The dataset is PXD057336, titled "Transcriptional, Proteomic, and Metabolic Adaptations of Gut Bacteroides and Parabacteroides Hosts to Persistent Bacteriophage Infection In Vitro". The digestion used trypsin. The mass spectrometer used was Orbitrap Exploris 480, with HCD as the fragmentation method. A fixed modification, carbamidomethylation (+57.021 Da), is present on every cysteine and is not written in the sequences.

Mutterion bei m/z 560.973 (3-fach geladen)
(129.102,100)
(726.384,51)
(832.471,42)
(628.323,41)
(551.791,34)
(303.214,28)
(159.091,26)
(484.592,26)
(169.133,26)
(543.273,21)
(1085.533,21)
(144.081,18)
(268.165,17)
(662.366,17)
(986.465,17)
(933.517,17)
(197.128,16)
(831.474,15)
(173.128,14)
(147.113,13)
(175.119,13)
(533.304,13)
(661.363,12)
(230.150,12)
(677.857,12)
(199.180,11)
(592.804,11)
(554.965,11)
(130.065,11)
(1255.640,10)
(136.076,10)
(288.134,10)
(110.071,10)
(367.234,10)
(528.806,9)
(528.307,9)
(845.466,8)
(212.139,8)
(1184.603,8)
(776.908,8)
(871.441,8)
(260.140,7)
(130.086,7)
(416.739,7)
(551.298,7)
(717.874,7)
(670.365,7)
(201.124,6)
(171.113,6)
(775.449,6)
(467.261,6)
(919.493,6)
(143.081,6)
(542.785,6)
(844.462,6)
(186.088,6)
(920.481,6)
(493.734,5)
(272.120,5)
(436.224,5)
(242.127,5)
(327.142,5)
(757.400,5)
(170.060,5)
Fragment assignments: 110.071 imm. H | 175.119 y1 | 212.139 b2-H2O | 230.150 b2 | 268.165 PVA internal | 367.234 PVAV internal | 436.224 y8^2+ | 484.592 y14^3+ | 493.734 y9^2+ | 533.304 y5 | 543.273 y10^2+ | 554.965 precursor-H2O^3+ | 592.804 y11^2+ | 628.323 y12^2+ | 670.365 y6 | 677.857 y13^2+ | 717.874 y14-NH3^2+ | 726.384 y14^2+ | 757.400 y7 | 776.908 y15^2+ | 871.441 y8 | 986.465 y9 | 1085.533 y10 | 1184.603 y11 | 1255.640 y12
Call: KTPVAVVDNSHSALSR
ID confidence: 0.99
Chemical formula: C71H121N23O24
Share of listed intensity explained: 39%
Bonds covered: 12 of 15
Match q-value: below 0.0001
Measured neutral mass: 1679.897 Da